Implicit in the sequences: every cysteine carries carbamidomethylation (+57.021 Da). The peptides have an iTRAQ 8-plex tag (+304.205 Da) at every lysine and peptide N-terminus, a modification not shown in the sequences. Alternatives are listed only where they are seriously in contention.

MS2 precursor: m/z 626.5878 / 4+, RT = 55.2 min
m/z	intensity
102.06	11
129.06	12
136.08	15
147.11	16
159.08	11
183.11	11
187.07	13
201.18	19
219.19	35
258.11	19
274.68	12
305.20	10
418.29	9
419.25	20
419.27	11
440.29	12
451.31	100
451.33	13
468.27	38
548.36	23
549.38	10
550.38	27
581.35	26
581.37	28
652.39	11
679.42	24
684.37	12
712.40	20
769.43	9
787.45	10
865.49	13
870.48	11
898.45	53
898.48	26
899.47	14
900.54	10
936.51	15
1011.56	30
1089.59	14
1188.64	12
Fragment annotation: 451.31 = y1, 550.38 = y2, 679.42 = y3, 865.49 = y5, 468.27 = b1, 581.37 = b2, 712.40 = b3, 769.43 = b4, 1011.56 = b6, 440.29 = a1, 129.06 = internal-GA, 187.07 = internal-GE, 258.11 = internal-GAE, 102.06 = Imm-E, 136.08 = Imm-Y
ID: YLMGEILSVGAEAGEEVK [0.99]
Chemical formula: C97[13C]14H183N25[15N]2O35S | Calculated monoisotopic mass: 2502.3501 Da | Error: -11.2 ppm | Share of listed intensity explained: 47%

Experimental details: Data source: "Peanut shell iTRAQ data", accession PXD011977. Taxonomy: Arachis hypogaea. Recorded for this sample: run type: fraction series; material: shell; extract: high-pH reversed-phase peptide fraction; itraq channels: mixed treatment conditions. The protein sample was treated with trypsin for digestion. MS used: TripleTOF 5600.